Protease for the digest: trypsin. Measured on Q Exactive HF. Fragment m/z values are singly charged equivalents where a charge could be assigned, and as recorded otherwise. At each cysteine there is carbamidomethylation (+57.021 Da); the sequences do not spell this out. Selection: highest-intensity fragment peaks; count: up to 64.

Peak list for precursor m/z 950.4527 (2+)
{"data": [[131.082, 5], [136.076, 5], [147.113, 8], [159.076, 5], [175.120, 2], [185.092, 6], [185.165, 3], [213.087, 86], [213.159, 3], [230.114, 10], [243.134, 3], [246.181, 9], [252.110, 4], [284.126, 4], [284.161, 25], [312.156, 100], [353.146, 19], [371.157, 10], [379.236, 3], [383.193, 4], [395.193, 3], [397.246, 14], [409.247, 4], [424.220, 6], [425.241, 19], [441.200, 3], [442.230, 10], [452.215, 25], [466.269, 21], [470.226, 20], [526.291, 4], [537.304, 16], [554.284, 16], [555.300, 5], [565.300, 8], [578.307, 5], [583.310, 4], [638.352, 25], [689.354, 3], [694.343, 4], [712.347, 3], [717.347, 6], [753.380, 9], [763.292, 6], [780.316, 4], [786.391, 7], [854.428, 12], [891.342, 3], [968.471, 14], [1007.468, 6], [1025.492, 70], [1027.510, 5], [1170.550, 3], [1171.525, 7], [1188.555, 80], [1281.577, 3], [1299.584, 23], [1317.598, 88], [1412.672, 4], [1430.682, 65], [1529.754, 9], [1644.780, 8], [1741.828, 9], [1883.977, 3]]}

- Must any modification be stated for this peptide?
  Nope.

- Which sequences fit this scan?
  {"SAPDVIEYGNTDTAGYVK": 0.99}

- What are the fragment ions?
  131.08 is a2; 136.08 is Imm-Y; 147.11 is y1; 159.08 is b2; 185.09 is internal PD-CO; 185.17 is internal VI-CO; 213.09 is internal PD; 213.16 is internal VI; 230.11 is internal TAG; 243.13 is internal IE; 246.18 is y2; 284.13 is internal APD; 312.16 is internal PDV; 353.15 is b4-H2O; 371.16 is b4; 383.19 is internal APDV; 409.25 is y3; 425.24 is internal PDVI; 442.23 is a5; 452.22 is b5-H2O; 466.27 is y4; 470.23 is b5; 537.30 is y5; 554.28 is internal PDVIE; 565.30 is b6-H2O; 583.31 is b6; 638.35 is y6; 694.34 is b7-H2O; 712.35 is b7; 717.35 is internal PDVIEY; 753.38 is y7; 854.43 is y8; 968.47 is y9; 1025.49 is y10; 1170.55 is y11-H2O; 1171.53 is y11-NH3; 1188.56 is y11; 1299.58 is y12-H2O; 1317.60 is y12; 1412.67 is y13-H2O; 1430.68 is y13; 1529.75 is y14; 1644.78 is y15; 1741.83 is y16

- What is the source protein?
  ABC transporter-binding protein (SRIMR7_25510, A0ABY3Z5F7), residues 98 to 115.

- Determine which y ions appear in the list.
  y1, y2, y3, y4, y5, y6, y7, y8, y9, y10, y11, y12, y13, y14, y15 and y16.